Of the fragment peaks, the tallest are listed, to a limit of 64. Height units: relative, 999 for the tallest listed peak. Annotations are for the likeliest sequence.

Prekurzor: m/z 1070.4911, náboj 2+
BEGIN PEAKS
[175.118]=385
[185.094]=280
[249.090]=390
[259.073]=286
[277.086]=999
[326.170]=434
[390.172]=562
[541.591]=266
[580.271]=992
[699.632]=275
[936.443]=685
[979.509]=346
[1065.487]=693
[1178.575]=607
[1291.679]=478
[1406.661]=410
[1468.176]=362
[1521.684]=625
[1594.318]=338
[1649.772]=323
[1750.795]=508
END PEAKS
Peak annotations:
175.118	y1+
580.271	y4+
936.443	y8+
1065.487	y9+
1178.575	y10+
1406.661	y12+
1521.684	y13+
1649.772	y14+
1750.795	y15+
277.086	b2+
390.172	b3+
259.073	b2-H2O+
326.170	b3-CH4SO+
249.090	a2+
Top hit: M[+15.9949]ELTQDDLLEAVADFEER
Match confidence: very strong
Modified residues: oxidation on M1 | Formula: C90H142N22O36S | Bond coverage: 10 of 17 | Order taken from the database: M1-E2, D7-L8, A11-D14, F15-E17

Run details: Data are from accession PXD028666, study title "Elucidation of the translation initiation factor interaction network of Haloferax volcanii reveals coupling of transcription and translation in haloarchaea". Sample organism: Haloferax volcanii. The sample: material: cytoplasmic extract, nickel affinity eluate; extract: His6-tag co-affinity isolation, tryptic digest. Proteolysis was carried out with trypsin. Recorded with HCD fragmentation (instrument: LTQ Orbitrap Velos).